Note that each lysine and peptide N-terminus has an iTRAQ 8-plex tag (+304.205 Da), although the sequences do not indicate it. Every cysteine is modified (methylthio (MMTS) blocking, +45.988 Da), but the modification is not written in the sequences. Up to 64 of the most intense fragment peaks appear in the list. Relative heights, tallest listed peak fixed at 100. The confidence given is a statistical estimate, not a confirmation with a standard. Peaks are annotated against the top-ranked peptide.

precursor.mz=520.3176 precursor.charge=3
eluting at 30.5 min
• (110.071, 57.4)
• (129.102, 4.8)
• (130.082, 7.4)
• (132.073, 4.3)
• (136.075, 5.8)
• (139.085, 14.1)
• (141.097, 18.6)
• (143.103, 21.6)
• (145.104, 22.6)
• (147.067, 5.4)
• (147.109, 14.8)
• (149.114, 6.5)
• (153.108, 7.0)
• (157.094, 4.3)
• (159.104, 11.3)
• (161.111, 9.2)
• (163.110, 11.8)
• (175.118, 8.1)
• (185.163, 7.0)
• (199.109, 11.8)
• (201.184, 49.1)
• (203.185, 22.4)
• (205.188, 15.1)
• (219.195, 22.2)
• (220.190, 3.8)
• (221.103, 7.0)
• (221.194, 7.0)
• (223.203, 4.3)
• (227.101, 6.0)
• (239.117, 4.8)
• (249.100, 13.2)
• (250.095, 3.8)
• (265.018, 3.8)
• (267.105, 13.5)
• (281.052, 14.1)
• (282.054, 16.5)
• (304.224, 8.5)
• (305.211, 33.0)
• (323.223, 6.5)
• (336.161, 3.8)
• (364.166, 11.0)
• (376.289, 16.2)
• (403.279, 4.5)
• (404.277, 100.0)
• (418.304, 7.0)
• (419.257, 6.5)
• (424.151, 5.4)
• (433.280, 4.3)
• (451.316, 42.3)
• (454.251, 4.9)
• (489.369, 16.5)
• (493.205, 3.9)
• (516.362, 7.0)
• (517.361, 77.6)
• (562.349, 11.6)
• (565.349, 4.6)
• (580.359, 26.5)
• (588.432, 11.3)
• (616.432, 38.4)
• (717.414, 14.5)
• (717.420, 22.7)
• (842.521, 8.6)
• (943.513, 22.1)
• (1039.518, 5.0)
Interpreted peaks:
451.316  y1 +K
580.359  y2 +E
717.420  y3 +H
943.513  y5 +PE
404.277  b1 +V
517.361  b2 +L
616.432  b3 +V
842.521  b5 +PE
562.349  y2-H2O
376.289  a1
489.369  a2
588.432  a3
227.101  internal PE
493.205  internal PEHE
110.071  imm(H)
305.211  cleaved tag
Proposed sequence: VLVPEHEK (firm)
Mods: only the fixed ones
Chemical formula: C57[13C]14H119N17[15N]2O19
Mass error: -1.9 ppm
Share of listed intensity explained: 50%
Bond coverage: 6 of 7
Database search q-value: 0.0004
Protein: Prolyl endopeptidase (PREP, P48147)
Residues whose order the peaks leave open: P4-E5

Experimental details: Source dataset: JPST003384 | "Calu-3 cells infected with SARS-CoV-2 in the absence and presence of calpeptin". organism=Homo sapiens. The sample: strain: Calu-3; material: cells. Protease used: trypsin. Measurements were performed with TripleTOF 5600 as the instrument.